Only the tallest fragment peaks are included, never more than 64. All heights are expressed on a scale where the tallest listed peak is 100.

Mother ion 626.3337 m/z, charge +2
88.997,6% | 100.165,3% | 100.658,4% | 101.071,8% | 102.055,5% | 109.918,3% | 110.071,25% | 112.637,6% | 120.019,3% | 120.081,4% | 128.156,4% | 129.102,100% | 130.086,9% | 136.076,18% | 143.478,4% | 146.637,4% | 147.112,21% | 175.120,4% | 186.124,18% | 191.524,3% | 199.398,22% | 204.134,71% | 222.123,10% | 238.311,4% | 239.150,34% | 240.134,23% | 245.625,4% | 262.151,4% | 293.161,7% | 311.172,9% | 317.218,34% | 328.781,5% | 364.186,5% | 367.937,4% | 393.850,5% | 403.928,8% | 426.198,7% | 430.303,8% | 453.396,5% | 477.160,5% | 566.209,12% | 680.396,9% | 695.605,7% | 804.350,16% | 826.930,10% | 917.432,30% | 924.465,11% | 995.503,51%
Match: QKADESYLIGK [99%]
Mods: none
Mass error: +1.7 ppm
Matched intensity: 73%
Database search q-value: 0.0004
Order not fixed by the main ion series: Q1-K2, D4-E5, S6-Y7
Explained peaks:
101.071,a1
102.055,Imm-E
129.102,y1-H2O
130.086,y1-NH3
136.076,Imm-Y
147.112,y1
186.124,y2-H2O
204.134,y2
239.150,b2-H2O
240.134,b2-NH3
311.172,b3-NH3
317.218,y3
364.186,internal SYL
426.198,b4-NH3
430.303,y4
680.396,y6
804.350,b7-H2O
917.432,b8-H2O
924.465,y8
995.503,y9

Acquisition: The material is from Schistosoma mansoni. Sample details: material: esophageal fragment; time: adult, 45 days after mouse infection. The digestion used trypsin.